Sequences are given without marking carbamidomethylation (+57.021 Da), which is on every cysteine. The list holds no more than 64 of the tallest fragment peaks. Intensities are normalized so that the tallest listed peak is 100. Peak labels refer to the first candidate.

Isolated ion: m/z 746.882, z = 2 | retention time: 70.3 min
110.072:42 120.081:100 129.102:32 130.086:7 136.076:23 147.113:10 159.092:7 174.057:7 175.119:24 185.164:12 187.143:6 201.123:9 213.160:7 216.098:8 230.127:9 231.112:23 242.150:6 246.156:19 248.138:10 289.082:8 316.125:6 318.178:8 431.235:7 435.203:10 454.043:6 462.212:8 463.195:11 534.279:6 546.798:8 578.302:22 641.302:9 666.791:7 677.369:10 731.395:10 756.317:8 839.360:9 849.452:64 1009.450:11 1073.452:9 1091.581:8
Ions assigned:
* 120.081 = imm F
* 174.057 = b1+
* 175.119 = y1+
* 246.156 = y2+
* 289.082 = b2+
* 318.178 = int(AVF)
* 431.235 = y4+
* 578.302 = y5+
* 677.369 = y6+
* 731.395 = y7-NH3+
* 849.452 = y8+
* 1091.581 = y9+
Likeliest peptide: [Acetyl]-MDLK[GG]TAVFNAAR, almost certain
Theoretical neutral mass: 1491.7504 Da
Bond coverage: 9 of 11
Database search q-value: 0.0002

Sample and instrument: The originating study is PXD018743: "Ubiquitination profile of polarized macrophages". This one is from Mus musculus. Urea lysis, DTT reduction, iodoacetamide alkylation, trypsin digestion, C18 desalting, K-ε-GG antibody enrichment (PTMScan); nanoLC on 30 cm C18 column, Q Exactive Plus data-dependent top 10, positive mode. For digestion, trypsin was used. Method used for fragmentation: HCD.